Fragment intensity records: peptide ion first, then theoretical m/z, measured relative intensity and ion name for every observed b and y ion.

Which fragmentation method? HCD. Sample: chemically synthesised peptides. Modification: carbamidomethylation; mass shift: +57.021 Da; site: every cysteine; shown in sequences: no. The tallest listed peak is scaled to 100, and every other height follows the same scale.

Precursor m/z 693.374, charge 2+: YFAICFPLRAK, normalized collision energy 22
147.113/5 y(1)
218.150/6 y(2)
311.139/43 b(2)
374.251/6 y(3)
382.176/75 b(3)
446.247/3 y(7)^2
487.335/2 y(4)
495.260/19 b(4)
502.789/22 y(8)^2
538.308/83 y(9)^2
584.388/51 y(5)
584.802/5 b(9)^2
611.842/27 y(10)^2
620.321/3 b(10)^2
655.291/11 b(5)
731.456/45 y(6)
802.359/10 b(6)
891.487/100 y(7)
1004.571/29 y(8)
1012.496/2 b(8)
1075.608/40 y(9)
1168.597/6 b(9)
1222.677/2 y(10)
1239.634/7 b(10)

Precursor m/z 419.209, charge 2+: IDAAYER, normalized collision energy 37
175.119/66 y(1)
229.118/36 b(2)
300.155/6 b(3)
304.162/9 y(2)
467.225/23 y(3)
538.262/27 y(4)
609.299/100 y(5)
724.326/75 y(6)

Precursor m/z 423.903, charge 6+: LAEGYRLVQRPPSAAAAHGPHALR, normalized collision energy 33
175.119/68 y(1)
185.128/50 b(2)
248.653/20 y(4)^2
263.149/11 y(7)^3
288.203/19 y(2)
297.180/19 y(5)^2
310.507/7 y(9)^3
325.690/49 y(6)^2
334.186/6 y(10)^3
359.240/34 y(3)
394.220/80 y(7)^2
396.228/9 b(10)^3
419.227/7 y(13)^3
429.738/21 y(8)^2
451.578/7 y(14)^3
465.257/33 y(9)^2
496.299/24 y(4)
500.775/29 y(10)^2
513.619/10 b(14)^3
536.294/12 y(11)^2
537.298/19 b(15)^3
546.297/35 y(16)^3
579.810/9 y(12)^2
593.352/64 y(5)
628.336/17 y(13)^2
650.373/100 y(6)
676.863/10 y(14)^2
690.357/15 b(6)
785.424/11 y(22)^3
787.432/13 y(7)

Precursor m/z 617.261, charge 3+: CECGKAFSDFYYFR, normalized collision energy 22
175.119/8 y(1)
243.129/1 y(3)^2
290.081/42 b(2)
322.187/16 y(2)
324.661/13 y(4)^2
353.636/3 b(6)^2
398.195/16 y(5)^2
427.170/17 b(7)^2
450.111/12 b(3)
455.708/3 y(6)^2
470.686/11 b(8)^2
485.251/73 y(3)
499.224/6 y(7)^2
507.133/2 b(4)
528.200/52 b(9)^2
572.759/4 y(8)^2
601.734/35 b(10)^2
635.228/5 b(5)
648.314/93 y(4)
672.325/3 y(10)^2
683.266/9 b(11)^2
700.835/29 y(11)^2
706.265/12 b(6)
764.797/2 b(12)^2
780.851/100 y(12)^2
795.382/39 y(5)
845.372/10 y(13)^2
853.333/9 b(7)
910.409/26 y(6)
940.365/4 b(8)
997.441/28 y(7)
1055.392/14 b(9)
1144.510/5 y(8)
1202.460/6 b(10)
1215.547/3 y(9)

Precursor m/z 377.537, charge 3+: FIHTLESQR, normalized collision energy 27
152.092/1 y(2)^2
175.119/18 y(1)
195.608/6 y(3)^2
199.613/1 b(3)^2
250.137/5 b(4)^2
261.160/2 b(2)
303.178/15 y(2)
306.679/1 b(5)^2
316.672/1 y(5)^2
371.200/2 b(6)^2
390.210/100 y(3)
398.219/24 b(3)
414.716/1 b(7)^2
435.725/27 y(7)^2
492.267/12 y(8)^2
499.266/24 b(4)
519.252/61 y(4)
612.350/5 b(5)
632.336/14 y(5)
733.384/33 y(6)
741.393/2 b(6)
870.443/1 y(7)

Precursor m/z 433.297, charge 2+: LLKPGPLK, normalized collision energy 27
147.113/13 y(1)
227.175/19 b(2)
256.166/1 y(5)^2
260.197/1 y(2)
303.702/3 b(6)^2
320.213/22 y(6)^2
355.270/2 b(3)
357.250/6 y(3)
360.244/1 b(7)^2
376.755/10 y(7)^2
414.271/9 y(4)
452.323/1 b(4)
509.345/1 b(5)
511.324/100 y(5)
606.397/1 b(6)
639.419/64 y(6)
719.481/5 b(7)
752.503/17 y(7)

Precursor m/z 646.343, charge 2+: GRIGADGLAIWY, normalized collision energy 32
182.081/6 y(1)
214.130/1 b(2)
314.164/1 b(7)^2
327.214/1 b(3)
368.160/24 y(2)
370.706/3 b(8)^2
384.235/1 b(4)
406.225/5 b(9)^2
455.272/1 b(5)
462.767/1 b(10)^2
481.245/1 y(3)
552.282/1 y(4)
555.806/12 b(11)^2
570.299/16 b(6)
627.321/4 b(7)
722.387/1 y(6)
740.405/13 b(8)
811.442/70 b(9)
924.526/100 b(10)
1110.605/7 b(11)

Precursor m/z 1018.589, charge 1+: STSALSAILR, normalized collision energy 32
175.119/100 y(1)
288.203/21 y(2)
347.156/25 b(4)
401.287/9 y(3)
460.240/21 b(5)
472.324/10 y(4)
547.272/12 b(6)
559.356/10 y(5)
618.309/34 b(7)
672.440/9 y(6)
731.393/18 b(8)
743.477/9 y(7)
830.509/10 y(8)

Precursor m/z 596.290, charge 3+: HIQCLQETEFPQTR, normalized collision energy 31
175.119/16 y(1)
251.143/23 y(4)^2
270.123/4 b(4)^2
276.167/3 y(2)
324.677/10 y(5)^2
326.665/5 b(5)^2
379.209/9 b(3)
390.695/3 b(6)^2
404.225/5 y(3)
455.216/11 b(7)^2
501.278/100 y(4)
505.740/3 b(8)^2
539.240/52 b(4)
648.346/75 y(5)
652.324/45 b(5)
777.389/33 y(6)
780.382/27 b(6)
878.437/40 y(7)
909.425/15 b(7)
1007.479/29 y(8)
1139.515/11 b(9)